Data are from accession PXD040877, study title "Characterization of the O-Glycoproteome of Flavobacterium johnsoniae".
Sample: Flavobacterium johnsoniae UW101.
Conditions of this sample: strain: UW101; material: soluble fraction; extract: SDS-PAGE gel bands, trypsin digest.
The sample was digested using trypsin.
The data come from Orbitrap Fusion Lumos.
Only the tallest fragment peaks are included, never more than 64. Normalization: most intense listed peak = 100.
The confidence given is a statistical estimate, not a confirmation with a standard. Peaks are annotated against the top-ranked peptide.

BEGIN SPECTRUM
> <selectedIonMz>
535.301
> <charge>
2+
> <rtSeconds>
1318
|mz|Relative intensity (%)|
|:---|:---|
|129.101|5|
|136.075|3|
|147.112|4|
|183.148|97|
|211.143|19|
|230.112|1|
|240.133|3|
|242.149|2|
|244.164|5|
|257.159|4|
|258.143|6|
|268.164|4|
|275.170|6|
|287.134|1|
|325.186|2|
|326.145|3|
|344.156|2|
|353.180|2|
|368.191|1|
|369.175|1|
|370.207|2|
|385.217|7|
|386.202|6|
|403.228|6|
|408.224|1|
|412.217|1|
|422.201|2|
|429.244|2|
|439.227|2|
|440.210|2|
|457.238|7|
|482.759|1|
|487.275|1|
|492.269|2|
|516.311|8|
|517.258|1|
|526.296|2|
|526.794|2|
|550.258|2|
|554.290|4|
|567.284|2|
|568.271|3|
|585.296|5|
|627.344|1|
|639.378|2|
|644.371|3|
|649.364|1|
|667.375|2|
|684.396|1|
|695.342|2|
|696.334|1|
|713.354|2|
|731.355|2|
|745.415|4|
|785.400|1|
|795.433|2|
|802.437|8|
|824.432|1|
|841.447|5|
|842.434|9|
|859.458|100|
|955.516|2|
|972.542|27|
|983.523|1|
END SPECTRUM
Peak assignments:
147.11 y(1) +K
275.17 y(2) +Q
403.23 y(3) +Q
516.31 y(4) +L
644.37 y(5) +Q
745.42 y(6) +T
802.44 y(7) +G
859.46 y(8) +G
972.54 y(9) +I
211.14 b(2) +PI
268.16 b(3) +G
325.19 b(4) +G
554.29 b(6) +TQ
667.38 b(7) +L
795.43 b(8) +Q
129.10 y(1)-H2O
257.16 y(2)-H2O
258.14 y(2)-NH3
385.22 y(3)-H2O
386.20 y(3)-NH3
627.34 y(5)-NH3
841.45 y(8)-H2O
842.43 y(8)-NH3
955.52 y(9)-NH3
408.22 b(5)-H2O
649.36 b(7)-H2O
183.15 a(2)
639.38 a(7)
526.30 prec-H2O^2+
230.11 internal TQ
242.15 internal QL
287.13 internal GTQ
344.16 internal GGTQ
370.21 internal QLQ
526.79 prec-H2O^2+ iso1
Assignment: PIGGTQLQQK
Estimated confidence: confident
Elemental formula: C46H80N14O15 | Matched intensity: 85% | Protein: glutaryl-CoA dehydrogenase (ETF) (Fjoh_1290, A5FKE5) | Residues: 282-291 | Protein's organism: Flavobacterium johnsoniae | Stretches of unproven order: none